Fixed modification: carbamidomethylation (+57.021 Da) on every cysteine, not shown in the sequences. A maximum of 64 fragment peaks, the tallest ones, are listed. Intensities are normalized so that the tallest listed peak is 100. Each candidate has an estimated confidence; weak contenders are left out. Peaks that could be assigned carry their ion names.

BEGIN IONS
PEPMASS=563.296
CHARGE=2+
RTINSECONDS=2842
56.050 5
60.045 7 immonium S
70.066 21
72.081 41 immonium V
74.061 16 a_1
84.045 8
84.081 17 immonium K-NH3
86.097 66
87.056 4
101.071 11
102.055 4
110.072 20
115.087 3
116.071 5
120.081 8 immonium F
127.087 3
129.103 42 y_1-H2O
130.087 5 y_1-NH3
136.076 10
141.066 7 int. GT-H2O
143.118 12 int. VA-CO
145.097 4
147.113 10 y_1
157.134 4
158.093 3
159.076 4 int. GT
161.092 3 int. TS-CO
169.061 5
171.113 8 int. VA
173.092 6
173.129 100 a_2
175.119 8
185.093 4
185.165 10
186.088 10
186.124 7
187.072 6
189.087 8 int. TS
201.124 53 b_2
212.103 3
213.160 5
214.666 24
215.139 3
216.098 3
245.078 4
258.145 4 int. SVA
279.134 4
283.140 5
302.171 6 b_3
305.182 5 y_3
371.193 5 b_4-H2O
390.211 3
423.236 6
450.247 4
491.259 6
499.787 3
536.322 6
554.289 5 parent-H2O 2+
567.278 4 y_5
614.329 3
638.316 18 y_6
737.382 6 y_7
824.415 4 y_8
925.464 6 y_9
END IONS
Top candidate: TVTSVAFDGTK
Confidence: almost certain, 99%
Chemical formula: C49H80N12O18
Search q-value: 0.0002
Protein match: U3 small nucleolar RNA-associated protein 15 (CNAG_00775, J9VHR4)
Residues: 254-264
Residues the ladder does not order: T1-V2, F7-D8, G9-T10

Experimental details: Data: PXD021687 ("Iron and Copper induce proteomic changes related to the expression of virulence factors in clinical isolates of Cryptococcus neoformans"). Source organism: Cryptococcus neoformans VNI. Sample conditions: strain: clinical isolate 2807 (VNI); material: cytoplasmic protein extract of yeast cells; medium: minimal medium. The protease used was trypsin. Measured on Q Exactive HF.